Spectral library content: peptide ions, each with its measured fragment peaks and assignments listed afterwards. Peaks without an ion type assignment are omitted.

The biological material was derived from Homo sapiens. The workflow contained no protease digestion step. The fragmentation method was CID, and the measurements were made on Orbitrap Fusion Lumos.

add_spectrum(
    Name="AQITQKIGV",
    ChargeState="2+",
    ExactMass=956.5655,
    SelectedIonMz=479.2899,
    peak_list=[(175.107,118,"y2+"),(200.102,398,"b2+"),(313.186,356,"b3+"),(435.253,122,"y8-NH3++"),(645.392,728,"y6+"),(670.387,118,"b6+"),(758.478,1000,"y7+"),(783.471,552,"b7+"),(840.492,111,"b8+")]
)
Reliability: near certain, 99%

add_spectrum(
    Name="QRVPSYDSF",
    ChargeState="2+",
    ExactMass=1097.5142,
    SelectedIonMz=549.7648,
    peak_list=[(166.086,88,"y1+"),(253.118,430,"y2+"),(267.156,82,"b2-H2O+"),(268.141,67,"b2-NH3+"),(285.167,240,"b2+"),(350.134,97,"y3-H2O+"),(366.226,68,"b3-H2O+"),(367.209,215,"b3-NH3+"),(368.144,71,"y3+"),(384.235,868,"b3+"),(414.703,964,"b7-H2O++"),(423.709,73,"b7++"),(458.219,436,"b8-H2O++"),(467.223,996,"b8++"),(513.198,74,"y4-H2O+"),(568.321,99,"b5+"),(697.284,228,"y6-H2O+"),(714.358,232,"b6-NH3+"),(715.294,1000,"y6+"),(731.382,483,"b6+"),(814.362,228,"y7+"),(828.397,77,"b7-H2O+"),(829.387,293,"b7-NH3+"),(846.412,660,"b7+"),(916.417,356,"b8-NH3+"),(933.440,435,"b8+")]
)
Reliability: near certain, 99%

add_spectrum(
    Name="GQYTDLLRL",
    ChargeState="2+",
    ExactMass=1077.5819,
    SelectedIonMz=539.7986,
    peak_list=[(169.060,69,"b2-NH3+"),(186.087,135,"b2+"),(288.202,336,"y2+"),(349.151,145,"b3+"),(401.285,139,"y3+"),(438.252,54,"y7-H2O++"),(447.257,58,"y7++"),(450.198,54,"b4+"),(465.245,275,"b8-H2O++"),(474.250,1000,"b8++"),(514.371,94,"y4+"),(565.225,19,"b5+"),(629.398,172,"y5+"),(660.301,22,"b6-H2O+"),(678.310,63,"b6+"),(730.446,355,"y6+"),(773.383,55,"b7-H2O+"),(774.369,48,"b7-NH3+"),(791.392,259,"b7+"),(875.503,83,"y7-H2O+"),(893.509,681,"y7+"),(947.493,137,"b8+")]
)
Reliability: near certain, 99%

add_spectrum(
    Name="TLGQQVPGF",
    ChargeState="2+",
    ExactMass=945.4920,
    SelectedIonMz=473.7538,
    peak_list=[(166.086,110,"y1+"),(215.139,430,"b2+"),(272.161,522,"b3+"),(419.228,563,"y4+"),(528.277,673,"b5+"),(675.344,1000,"y6+"),(732.366,766,"y7+")]
)
Reliability: very likely, 95%

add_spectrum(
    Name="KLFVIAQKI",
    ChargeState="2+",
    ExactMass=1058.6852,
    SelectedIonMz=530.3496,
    peak_list=[(242.186,240,"b2+"),(260.197,203,"y2+"),(328.197,94,"int. AQK"),(389.254,84,"b3+"),(459.293,479,"y4+"),(488.324,377,"b4+"),(572.378,350,"y5+"),(601.406,750,"b5+"),(671.449,287,"y6+"),(672.444,310,"b6+"),(783.475,228,"b7-NH3+"),(800.504,986,"b7+"),(818.513,1000,"y7+"),(928.601,242,"b8+"),(931.597,946,"y8+")]
)
Reliability: near certain, 99%